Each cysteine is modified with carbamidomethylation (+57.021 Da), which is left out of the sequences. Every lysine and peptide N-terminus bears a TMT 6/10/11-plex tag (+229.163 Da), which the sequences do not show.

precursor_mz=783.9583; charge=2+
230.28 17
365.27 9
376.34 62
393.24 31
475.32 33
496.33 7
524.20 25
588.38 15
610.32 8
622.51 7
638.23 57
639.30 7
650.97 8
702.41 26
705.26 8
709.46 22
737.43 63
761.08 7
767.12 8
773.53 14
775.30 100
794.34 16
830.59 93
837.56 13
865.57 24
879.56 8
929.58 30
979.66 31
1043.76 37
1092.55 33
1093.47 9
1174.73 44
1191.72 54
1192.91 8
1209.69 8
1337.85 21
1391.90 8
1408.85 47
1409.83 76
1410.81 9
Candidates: {"YMNVGANLVK": "99%"}
PTMs: only the fixed ones
Monoisotopic mass: 1565.9005 Da
Share of listed intensity explained: 79%
Cleavages seen: 9 of 9
Taxon: Paratrimastix pyriformis
Observed mass: 1565.902 Da
Order not shown by the fragments: none
Assigned peaks: 775.30 is parent-H2O++, 830.59 is y6+, 737.43 is b4+, 376.34 is y1+, 638.23 is b3+, 1191.72 is b9+, 1174.73 is y9+, 1043.76 is y8+, 475.32 is y2+, 1092.55 is b8+, 979.66 is b7+, 393.24 is b1+, 929.58 is y7+, 702.41 is y4+, 524.20 is b2+, 865.57 is b6+, 709.46 is a4+, 794.34 is b5+, 588.38 is y3+, 773.53 is y5+, 837.56 is a6+, 365.27 is a1+, 1093.47 is b8+ isotope, 610.32 is a3+, 1192.91 is b9+ isotope, 639.30 is b3+ isotope, 496.33 is a2+

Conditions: Taxon: Paratrimastix pyriformis. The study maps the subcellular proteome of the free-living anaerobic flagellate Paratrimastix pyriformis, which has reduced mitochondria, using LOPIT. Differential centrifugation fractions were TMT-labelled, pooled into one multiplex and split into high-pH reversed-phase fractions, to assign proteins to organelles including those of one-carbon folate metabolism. Experimental condition: material: cells; tmt channels: differential centrifugation subcellular fractions (LOPIT). Digestion of the proteins employed trypsin. Instrument = Orbitrap Fusion; fragmentation = CID. Fragment masses are of low resolution, good to about 0.5 m/z.